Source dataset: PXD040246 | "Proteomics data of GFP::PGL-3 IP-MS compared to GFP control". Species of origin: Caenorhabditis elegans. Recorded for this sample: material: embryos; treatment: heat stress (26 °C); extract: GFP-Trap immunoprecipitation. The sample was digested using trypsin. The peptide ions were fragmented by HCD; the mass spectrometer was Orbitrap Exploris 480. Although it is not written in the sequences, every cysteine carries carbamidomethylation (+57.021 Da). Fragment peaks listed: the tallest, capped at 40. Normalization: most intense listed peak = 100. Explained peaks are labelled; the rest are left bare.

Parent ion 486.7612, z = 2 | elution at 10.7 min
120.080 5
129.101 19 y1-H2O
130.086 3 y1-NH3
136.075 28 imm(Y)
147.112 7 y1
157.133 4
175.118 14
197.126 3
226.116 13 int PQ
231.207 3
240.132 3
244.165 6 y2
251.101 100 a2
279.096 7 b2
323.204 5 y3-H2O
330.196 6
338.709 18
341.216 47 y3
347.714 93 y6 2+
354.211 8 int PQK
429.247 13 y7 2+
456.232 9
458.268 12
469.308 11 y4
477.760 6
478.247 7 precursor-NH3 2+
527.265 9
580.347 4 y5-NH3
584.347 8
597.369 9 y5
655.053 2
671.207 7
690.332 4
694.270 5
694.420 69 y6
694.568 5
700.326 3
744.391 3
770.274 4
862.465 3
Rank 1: DYPQKPPK
Estimated confidence: secure, 99%
PTMs: none
Formula: C45H69N11O13
Matched intensity: 77%
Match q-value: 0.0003
Source protein: Probable ubiquitin-conjugating enzyme E2 7 (ubc-7, P34477)
Position in protein: 62-69
Protein's organism: Caenorhabditis elegans
Observed mass: 971.508 Da